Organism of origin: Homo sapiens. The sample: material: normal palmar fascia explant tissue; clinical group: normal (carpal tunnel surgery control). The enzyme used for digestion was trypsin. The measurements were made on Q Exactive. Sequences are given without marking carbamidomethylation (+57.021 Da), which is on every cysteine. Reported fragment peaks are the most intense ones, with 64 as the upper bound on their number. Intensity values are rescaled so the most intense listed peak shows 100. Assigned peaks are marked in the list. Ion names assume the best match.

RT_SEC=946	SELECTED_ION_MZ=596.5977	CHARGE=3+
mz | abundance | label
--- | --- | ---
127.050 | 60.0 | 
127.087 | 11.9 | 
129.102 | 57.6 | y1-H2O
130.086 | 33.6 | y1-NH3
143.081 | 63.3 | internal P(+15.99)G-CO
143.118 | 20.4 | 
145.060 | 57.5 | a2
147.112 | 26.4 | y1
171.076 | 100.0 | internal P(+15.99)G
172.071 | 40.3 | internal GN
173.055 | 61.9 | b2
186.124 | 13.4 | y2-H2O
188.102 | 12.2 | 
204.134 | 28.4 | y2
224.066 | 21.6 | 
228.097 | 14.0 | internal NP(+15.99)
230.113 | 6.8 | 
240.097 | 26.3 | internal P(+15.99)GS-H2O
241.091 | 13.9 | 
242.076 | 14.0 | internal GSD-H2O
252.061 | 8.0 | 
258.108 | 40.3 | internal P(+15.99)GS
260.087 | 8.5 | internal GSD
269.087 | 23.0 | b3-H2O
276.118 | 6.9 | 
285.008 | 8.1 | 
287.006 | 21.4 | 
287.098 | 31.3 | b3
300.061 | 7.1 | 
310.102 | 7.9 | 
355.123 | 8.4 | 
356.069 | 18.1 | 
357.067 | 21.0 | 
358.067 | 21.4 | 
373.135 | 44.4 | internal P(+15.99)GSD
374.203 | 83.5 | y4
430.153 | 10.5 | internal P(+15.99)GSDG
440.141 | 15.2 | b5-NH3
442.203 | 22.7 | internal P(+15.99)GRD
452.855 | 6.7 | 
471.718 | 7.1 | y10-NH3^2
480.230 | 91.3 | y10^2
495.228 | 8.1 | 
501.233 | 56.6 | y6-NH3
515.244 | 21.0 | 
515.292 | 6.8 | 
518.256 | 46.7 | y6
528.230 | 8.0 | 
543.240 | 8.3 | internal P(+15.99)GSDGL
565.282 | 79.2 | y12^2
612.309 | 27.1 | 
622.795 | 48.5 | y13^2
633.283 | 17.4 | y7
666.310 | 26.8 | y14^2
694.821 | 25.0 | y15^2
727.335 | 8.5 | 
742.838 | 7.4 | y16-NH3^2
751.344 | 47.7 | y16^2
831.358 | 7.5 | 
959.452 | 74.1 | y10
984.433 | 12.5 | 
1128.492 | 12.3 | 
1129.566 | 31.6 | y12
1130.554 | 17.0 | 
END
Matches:
1. DGNP(+15.99)GSDGLP(+15.99)GRDGSP(+15.99)GGK (prob. 75%)